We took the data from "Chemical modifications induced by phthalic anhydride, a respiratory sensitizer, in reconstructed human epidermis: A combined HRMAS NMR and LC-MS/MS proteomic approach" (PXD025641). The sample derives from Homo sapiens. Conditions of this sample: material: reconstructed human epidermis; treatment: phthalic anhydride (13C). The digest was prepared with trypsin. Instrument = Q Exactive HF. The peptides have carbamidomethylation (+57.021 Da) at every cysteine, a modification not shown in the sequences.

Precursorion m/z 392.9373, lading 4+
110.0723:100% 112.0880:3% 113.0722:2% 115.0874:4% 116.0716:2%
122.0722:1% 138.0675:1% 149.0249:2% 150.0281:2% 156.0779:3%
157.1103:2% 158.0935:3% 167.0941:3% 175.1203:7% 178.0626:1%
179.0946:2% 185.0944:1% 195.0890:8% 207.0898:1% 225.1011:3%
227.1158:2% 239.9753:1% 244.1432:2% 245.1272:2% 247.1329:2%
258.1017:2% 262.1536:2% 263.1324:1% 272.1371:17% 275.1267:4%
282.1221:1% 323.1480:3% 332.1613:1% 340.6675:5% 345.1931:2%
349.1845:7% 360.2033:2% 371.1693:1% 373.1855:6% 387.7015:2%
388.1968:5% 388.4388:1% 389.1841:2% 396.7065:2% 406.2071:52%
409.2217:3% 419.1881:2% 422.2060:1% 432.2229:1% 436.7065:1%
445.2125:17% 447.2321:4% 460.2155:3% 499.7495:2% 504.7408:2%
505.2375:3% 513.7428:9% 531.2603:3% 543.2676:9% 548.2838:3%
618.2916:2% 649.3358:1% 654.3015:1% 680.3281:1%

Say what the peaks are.
110.0723 is immonium H, 112.0880 is immonium R-NH3, 157.1103 is y1-H2O, 158.0935 is y1-NH3, 167.0941 is int(HG-CO), 175.1203 is y1, 195.0890 is int(HG), 227.1158 is b2-NH3, 244.1432 is b2, 245.1272 is y2-NH3, 247.1329 is int(HH-CO), 262.1536 is y2, 263.1324 is y5-H2O 2+, 272.1371 is y5 2+, 275.1267 is int(HH), 282.1221 is int(HGS), 332.1613 is y3-NH3, 340.6675 is y6 2+, 345.1931 is a3, 349.1845 is y3, 373.1855 is b3, 387.7015 is b7 2+, 388.1968 is y4-H2O, 388.4388 is parent-H2O 4+, 389.1841 is y4-NH3, 406.2071 is y4, 432.2229 is a4, 445.2125 is b8 2+, 460.2155 is b4, 504.7408 is b9-H2O 2+, 513.7428 is b9 2+, 531.2603 is b5, 543.2676 is y5, 618.2916 is b6, 654.3015 is b12 2+, 680.3281 is y6

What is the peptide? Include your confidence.
RSESASRN[+0.9840]HHGSSR
ID confidence: fairly confident

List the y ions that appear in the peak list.
y1, y2, y3, y4, y5 and y6.